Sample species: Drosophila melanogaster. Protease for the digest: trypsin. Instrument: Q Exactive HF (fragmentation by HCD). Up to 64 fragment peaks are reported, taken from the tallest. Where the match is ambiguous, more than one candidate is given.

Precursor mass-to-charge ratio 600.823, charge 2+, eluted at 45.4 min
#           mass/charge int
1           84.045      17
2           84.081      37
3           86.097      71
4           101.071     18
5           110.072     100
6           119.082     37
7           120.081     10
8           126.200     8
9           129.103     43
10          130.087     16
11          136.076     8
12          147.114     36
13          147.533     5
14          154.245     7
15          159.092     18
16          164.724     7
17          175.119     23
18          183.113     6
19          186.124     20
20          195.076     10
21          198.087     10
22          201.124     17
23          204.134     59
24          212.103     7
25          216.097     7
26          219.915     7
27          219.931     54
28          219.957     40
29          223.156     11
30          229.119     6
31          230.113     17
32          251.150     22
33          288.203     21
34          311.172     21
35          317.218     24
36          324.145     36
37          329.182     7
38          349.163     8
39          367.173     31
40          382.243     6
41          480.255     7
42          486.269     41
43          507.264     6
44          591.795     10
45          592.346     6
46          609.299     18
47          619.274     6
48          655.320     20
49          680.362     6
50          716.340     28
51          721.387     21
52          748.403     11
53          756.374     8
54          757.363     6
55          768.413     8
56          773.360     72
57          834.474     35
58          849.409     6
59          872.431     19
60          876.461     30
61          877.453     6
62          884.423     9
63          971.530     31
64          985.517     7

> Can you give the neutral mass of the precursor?
M = (m/z − 1.00728) × 2 = 1199.631 Da.

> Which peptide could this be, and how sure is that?
TQHLEFQIGK (almost certain)

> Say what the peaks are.
y1 at 147.114 | y2 at 204.134 | y3 at 317.218 | y5 at 592.346 | y6 at 721.387 | y7 at 834.474 | y8 at 971.530 | y8²⁺ at 486.269 | b2 at 230.113 | b3 at 367.173 | b4 at 480.255 | b5 at 609.299 | b6 at 756.374 | b7 at 884.423 | y1-H2O at 129.103 | y1-NH3 at 130.087 | y2-H2O at 186.124 | b2-H2O at 212.103 | b3-H2O at 349.163 | internal HL-CO at 223.156 | internal HL at 251.150 | immonium E-H2O at 84.045 | immonium K-NH3 at 84.081 | immonium L/I at 86.097 | immonium Q at 101.071 | immonium H at 110.072 | immonium F at 120.081

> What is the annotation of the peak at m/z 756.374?
Assignment for m/z 756.374: b6, i.e. the first 6 residues (TQHLEF), charge 1+.

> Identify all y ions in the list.
y1, y2, y3, y5, y6, y7 and y8.

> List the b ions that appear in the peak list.
b2, b3, b4, b5, b6 and b7.

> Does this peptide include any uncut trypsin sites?
Zero missed sites.